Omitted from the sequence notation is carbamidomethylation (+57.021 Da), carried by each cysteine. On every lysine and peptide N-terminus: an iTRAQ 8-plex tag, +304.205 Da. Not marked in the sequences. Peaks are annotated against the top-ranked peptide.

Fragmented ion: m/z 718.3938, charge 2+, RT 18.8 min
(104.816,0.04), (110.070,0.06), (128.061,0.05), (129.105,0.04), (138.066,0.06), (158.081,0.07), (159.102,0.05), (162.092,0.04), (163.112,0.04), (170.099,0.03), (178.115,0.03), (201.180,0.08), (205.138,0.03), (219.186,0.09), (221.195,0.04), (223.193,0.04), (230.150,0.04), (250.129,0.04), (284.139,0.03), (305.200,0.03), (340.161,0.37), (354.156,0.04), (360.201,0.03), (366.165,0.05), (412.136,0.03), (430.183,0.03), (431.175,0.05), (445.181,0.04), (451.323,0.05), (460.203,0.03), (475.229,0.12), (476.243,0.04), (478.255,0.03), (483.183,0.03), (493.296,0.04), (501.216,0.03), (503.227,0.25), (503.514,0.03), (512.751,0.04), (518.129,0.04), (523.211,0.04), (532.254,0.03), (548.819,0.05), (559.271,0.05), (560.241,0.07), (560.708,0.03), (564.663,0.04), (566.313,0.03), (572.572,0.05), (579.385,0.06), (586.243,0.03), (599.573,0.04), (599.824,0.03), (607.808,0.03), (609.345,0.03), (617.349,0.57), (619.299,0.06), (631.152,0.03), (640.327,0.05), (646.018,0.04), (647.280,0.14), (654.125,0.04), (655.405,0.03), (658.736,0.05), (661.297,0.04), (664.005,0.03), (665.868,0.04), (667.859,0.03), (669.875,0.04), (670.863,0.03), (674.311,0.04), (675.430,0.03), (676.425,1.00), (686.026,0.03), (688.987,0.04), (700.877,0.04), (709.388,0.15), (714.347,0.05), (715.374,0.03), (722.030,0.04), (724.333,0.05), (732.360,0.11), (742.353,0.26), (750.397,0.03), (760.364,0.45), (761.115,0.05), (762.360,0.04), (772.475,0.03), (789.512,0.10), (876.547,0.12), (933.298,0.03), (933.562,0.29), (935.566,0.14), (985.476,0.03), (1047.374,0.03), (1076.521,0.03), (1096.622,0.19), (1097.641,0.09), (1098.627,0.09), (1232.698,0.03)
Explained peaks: none
Proposed sequence: unassigned

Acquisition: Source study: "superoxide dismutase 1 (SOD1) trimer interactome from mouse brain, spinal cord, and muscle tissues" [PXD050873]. Species of origin: Mus musculus. Proteolysis: trypsin. Tandem mass spectra were obtained on 5800 TOF/TOF.